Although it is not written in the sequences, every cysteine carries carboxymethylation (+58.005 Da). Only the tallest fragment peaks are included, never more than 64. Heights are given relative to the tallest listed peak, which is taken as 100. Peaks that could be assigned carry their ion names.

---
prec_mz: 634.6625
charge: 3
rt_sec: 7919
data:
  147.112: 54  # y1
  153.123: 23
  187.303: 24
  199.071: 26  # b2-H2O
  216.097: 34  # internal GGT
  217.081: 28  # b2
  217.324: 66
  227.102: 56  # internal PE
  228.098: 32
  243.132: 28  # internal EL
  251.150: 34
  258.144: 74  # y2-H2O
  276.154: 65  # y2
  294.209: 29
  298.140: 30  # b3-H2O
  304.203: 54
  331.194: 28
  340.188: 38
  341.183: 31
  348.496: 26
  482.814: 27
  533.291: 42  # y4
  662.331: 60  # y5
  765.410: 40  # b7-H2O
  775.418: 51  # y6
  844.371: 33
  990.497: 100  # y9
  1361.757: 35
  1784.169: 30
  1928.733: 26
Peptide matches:
#1 ESVKPELEGGTLEKEEK, fairly high
PTMs: none
Theoretical neutral mass: 1900.9630 Da
Explained intensity: 56%
Cleavages seen: 7 of 16
Protein match: Microtubule associated protein 1A (MAP1A, F7HYN0)
Observed mass: 1900.966 Da

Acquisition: Organisms in this study: Callithrix jacchus and Mus musculus. Sample conditions: health: normal; time: adult; extract: postsynaptic density fraction. Protease: trypsin. The spectra come from Q Exactive HF-X, and fragmentation was by HCD.